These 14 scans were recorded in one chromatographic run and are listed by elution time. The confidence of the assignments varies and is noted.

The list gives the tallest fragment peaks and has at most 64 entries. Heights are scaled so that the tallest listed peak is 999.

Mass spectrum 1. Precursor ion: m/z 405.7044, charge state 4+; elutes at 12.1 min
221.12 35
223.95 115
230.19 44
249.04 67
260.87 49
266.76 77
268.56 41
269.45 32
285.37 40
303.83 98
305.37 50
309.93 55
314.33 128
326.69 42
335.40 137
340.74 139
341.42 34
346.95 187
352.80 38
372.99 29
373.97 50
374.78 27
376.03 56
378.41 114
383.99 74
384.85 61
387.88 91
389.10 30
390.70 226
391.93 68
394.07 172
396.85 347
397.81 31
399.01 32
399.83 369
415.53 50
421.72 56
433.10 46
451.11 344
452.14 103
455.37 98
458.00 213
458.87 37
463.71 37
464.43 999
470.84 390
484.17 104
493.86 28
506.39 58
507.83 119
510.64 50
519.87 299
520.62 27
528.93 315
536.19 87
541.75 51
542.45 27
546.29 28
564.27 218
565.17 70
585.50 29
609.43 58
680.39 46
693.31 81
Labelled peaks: no ion series assigned
Interpretation: no reliable match

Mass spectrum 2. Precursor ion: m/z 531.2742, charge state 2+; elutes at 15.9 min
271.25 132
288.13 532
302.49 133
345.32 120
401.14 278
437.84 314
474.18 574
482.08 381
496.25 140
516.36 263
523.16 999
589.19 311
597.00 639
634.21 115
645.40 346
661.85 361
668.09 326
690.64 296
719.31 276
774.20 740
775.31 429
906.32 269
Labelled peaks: y2 = 288.13, b1 = 345.32, b4 = 645.40, b5 = 774.20, y2-NH3 = 271.25, y4 or b2 = 474.18, precursor-NH3++ = 523.16, b5 M+1 = 775.31
Interpretation: [TMT6plex]-DENGELR
Confidence: toss-up

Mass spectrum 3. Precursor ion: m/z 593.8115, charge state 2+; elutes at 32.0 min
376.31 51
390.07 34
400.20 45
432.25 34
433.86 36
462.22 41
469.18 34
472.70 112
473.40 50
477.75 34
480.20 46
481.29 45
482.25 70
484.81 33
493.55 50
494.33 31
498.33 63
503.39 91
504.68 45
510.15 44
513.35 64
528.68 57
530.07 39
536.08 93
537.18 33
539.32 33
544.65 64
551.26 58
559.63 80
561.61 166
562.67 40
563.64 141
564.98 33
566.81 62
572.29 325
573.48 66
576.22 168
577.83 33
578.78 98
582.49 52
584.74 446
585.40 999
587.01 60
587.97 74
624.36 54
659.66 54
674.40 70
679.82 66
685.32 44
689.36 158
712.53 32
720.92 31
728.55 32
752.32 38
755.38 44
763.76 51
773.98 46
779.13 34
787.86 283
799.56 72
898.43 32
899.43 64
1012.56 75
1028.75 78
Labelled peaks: no ion series assigned
Interpretation: unidentified

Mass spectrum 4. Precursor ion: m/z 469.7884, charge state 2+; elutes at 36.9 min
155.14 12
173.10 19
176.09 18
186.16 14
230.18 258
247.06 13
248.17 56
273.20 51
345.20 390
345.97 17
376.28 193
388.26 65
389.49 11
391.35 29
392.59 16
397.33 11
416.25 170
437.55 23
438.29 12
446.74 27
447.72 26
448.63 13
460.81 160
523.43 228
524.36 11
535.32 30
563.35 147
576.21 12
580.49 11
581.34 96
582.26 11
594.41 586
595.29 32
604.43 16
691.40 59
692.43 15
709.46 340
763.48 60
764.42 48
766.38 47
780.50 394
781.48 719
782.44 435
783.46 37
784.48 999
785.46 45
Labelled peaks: no ion series assigned
Interpretation: no peptide assigned

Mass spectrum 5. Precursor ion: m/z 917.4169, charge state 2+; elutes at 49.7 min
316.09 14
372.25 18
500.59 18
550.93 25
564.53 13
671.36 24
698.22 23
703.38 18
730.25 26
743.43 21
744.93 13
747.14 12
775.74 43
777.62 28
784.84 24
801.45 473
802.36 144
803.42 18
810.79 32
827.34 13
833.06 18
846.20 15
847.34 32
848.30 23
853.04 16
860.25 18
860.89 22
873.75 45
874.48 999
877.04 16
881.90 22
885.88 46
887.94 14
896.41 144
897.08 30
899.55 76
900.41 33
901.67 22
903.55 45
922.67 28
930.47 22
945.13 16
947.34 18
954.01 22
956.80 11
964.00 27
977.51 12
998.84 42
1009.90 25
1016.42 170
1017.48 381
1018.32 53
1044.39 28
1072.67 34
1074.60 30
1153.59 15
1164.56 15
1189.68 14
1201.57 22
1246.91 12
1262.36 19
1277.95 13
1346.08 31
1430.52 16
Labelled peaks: no ion series assigned
Interpretation: no reliable match

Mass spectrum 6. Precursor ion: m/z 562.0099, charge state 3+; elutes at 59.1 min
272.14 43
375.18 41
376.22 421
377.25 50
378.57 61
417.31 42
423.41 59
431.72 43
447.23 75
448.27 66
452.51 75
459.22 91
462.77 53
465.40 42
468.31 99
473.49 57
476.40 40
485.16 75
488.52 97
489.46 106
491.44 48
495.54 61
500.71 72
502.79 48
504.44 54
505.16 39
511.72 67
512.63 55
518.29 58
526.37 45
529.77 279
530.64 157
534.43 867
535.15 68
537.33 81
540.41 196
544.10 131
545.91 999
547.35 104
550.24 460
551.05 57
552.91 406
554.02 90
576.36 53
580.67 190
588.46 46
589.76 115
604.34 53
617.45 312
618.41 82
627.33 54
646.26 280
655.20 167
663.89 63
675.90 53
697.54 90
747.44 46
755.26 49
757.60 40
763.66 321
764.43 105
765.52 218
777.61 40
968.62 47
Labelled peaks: y1 = 376.22, y2 = 504.44, y3 = 617.45, y7++ = 529.77, y9++ = 663.89, b3 = 627.33, b7++ = 534.43, b9-H2O++ or b9-NH3++ = 646.26, b9++ or y9-H2O++ = 655.20, y1 M+1 = 377.25, y3 M+1 = 618.41
Interpretation: [TMT6plex]-QIREPVDLQK[TMT6plex]
Confidence: likely

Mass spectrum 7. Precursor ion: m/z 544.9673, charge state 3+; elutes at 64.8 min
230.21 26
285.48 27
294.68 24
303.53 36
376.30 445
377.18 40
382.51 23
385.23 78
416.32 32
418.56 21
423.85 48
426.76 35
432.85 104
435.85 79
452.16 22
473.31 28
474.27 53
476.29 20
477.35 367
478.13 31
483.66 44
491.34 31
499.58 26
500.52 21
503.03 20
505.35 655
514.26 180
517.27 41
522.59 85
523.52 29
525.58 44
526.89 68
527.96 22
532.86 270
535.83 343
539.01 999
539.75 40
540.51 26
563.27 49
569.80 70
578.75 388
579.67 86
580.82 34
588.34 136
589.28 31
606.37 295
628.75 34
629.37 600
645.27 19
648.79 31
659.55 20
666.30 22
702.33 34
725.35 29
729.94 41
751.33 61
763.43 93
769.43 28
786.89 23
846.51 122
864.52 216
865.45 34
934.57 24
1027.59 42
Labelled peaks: no ion series assigned
Interpretation: unidentified

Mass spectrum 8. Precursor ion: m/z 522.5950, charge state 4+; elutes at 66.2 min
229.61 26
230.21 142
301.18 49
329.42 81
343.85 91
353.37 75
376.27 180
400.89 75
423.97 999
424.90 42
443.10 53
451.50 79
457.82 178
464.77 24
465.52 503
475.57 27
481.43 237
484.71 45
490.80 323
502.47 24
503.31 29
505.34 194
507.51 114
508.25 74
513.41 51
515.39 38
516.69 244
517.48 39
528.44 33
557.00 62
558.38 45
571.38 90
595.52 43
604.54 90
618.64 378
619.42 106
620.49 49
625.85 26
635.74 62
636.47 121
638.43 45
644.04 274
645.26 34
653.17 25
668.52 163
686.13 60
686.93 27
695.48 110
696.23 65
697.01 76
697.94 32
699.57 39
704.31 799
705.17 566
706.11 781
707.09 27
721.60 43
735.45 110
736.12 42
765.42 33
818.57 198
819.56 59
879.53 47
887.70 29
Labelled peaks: y1 = 376.27, y2 = 505.34, y3 = 618.64, y5 = 818.57, b5+++ = 423.97, b6++ = 686.13, b6+++ = 457.82, b7++ = 735.45, b7+++ = 490.80, y5 M+1 = 819.56
Interpretation: [TMT6plex]-K[TMT6plex]K[TMT6plex]IPDTVLEK[TMT6plex]
Confidence: toss-up

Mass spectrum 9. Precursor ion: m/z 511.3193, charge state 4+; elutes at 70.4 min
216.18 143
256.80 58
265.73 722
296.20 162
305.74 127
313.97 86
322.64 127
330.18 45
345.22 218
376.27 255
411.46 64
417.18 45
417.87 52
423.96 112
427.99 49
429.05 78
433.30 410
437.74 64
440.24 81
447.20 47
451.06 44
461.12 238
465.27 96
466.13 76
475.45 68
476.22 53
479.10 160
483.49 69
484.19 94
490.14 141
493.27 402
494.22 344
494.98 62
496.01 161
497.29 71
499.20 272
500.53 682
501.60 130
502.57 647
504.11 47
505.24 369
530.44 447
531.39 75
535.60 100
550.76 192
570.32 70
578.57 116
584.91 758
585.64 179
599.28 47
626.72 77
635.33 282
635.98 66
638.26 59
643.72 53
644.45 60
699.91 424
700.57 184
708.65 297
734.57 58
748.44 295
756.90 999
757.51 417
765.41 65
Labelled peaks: y1 = 376.27, y2 = 433.30, y3 = 530.44, y3++ = 265.73, y4 = 644.45, y6++ = 437.74, b2 = 700.57, b6++ = 584.91, b7++ = 635.33, b8++ = 699.91, b9++ = 756.90, y3 M+1 = 531.39
Interpretation: [TMT6plex]-K[TMT6plex]LQQLVTENPGK[TMT6plex]
Confidence: near certain
PTMs: a TMT 6/10/11-plex tag on the N-terminus, a TMT 6/10/11-plex tag on K1 and a TMT 6/10/11-plex tag on K12
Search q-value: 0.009

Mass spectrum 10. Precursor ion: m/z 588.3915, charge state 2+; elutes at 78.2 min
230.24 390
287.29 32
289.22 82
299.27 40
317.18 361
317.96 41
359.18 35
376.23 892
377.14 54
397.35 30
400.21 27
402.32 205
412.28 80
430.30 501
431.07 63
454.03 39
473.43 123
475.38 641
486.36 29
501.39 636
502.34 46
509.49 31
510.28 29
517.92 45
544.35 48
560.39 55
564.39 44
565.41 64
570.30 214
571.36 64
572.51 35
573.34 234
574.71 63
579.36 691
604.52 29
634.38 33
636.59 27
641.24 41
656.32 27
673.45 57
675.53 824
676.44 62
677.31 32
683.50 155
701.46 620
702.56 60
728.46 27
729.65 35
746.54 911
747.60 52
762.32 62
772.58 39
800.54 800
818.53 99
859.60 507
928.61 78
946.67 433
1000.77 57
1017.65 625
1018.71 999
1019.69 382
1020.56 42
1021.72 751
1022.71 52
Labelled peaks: y1 = 376.23, y2 = 475.38, y4 = 675.53, y5 = 746.54, y6 = 859.60, b1 = 317.18, b2 = 430.30, b3 = 501.39, b5 = 701.46, b6 = 800.54, y1-NH3 = 359.18, y5-H2O = 728.46, b2-H2O = 412.28, b4-H2O = 570.30, b5-H2O = 683.50, a1 = 289.22, a2 = 402.32, a3 = 473.43, a4 = 560.39, a5 = 673.45, a6 = 772.58, precursor-H2O++ = 579.36, y1 M+1 = 377.14, b3 M+1 = 502.34, b4-H2O M+1 = 571.36, y4 M+1 = 676.44, b5 M+1 = 702.56, y5 M+1 = 747.60
Interpretation: [TMT6plex]-SIASLVK[TMT6plex]
Confidence: likely

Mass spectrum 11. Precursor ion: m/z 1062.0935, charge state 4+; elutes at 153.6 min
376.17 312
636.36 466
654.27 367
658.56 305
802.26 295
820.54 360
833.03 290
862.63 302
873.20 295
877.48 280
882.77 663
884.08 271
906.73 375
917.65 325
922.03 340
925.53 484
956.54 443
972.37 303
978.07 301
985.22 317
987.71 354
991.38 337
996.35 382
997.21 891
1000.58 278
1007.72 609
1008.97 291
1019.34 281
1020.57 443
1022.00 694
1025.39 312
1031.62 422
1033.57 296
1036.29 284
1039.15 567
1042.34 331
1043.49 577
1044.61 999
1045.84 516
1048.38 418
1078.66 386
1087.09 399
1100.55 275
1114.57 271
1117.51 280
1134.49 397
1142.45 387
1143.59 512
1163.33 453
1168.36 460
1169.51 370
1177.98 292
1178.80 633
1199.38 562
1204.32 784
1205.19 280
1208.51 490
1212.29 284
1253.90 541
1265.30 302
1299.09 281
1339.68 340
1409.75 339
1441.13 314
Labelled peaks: no ion series assigned
Interpretation: unidentified

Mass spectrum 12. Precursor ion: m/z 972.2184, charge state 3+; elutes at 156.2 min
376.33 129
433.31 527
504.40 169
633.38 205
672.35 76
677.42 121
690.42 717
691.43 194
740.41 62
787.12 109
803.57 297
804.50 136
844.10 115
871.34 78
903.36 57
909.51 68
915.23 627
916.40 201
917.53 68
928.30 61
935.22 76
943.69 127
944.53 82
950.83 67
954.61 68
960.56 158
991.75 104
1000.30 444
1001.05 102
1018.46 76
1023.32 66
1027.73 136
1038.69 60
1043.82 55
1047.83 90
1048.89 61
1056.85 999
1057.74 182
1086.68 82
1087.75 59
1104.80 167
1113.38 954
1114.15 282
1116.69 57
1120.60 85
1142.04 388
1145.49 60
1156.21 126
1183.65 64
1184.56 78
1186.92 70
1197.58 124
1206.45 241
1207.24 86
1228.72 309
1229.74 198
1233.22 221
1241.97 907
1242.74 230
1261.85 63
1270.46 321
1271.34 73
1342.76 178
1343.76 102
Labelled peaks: no ion series assigned
Interpretation: no peptide assigned

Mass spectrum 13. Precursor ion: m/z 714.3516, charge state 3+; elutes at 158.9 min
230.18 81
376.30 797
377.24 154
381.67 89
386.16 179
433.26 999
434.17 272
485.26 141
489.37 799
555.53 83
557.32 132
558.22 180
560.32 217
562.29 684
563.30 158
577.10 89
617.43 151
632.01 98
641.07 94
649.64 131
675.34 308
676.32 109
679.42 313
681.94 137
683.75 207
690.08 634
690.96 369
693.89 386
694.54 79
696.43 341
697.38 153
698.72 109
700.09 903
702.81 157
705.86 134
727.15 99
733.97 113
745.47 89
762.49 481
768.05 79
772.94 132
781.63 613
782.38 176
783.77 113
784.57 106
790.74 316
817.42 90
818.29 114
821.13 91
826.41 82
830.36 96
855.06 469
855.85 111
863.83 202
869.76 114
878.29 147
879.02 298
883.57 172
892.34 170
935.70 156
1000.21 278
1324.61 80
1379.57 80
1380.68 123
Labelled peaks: no ion series assigned
Interpretation: none found

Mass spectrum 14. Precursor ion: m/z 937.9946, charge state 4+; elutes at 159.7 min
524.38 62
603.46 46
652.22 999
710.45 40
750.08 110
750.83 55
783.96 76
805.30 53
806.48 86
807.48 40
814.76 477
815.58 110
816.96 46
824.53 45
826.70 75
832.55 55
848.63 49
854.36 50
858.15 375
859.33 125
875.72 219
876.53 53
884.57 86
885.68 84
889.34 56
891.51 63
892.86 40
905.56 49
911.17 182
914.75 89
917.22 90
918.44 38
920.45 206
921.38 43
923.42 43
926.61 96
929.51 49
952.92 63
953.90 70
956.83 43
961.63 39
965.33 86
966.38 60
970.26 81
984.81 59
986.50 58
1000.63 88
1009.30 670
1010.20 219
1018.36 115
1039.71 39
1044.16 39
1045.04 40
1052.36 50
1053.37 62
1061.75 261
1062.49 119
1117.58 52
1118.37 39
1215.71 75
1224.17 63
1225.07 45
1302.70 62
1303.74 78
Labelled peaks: y12 = 1302.70, y12++ = 652.22, y14++ = 750.08, y15++ = 814.76, y16++ = 858.15, y17++ = 914.75, y18++ = 965.33, y19++ = 1000.63, b6 = 884.57, b13++ = 875.72, b14++ = 911.17, b16++ = 1018.36, b17++ = 1061.75, b20++ = 1224.17, y6-H2O = 710.45, b16-H2O++ = 1009.30
Interpretation: [TMT6plex]-LVSELIAC[Carbamidomethyl]EQDYVATLSEPVPPPGPELTPELR
Confidence: very likely
PTMs: a TMT 6/10/11-plex tag on the N-terminus and carbamidomethylation on C8
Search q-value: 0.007

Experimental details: Origin (species): Homo sapiens. Experimental condition: fraction: 2. Proteins were cut into peptides with trypsin. Fragment spectra were generated by CID and measured on Orbitrap Fusion Lumos. MS2 resolution: low (0.5 m/z tolerance).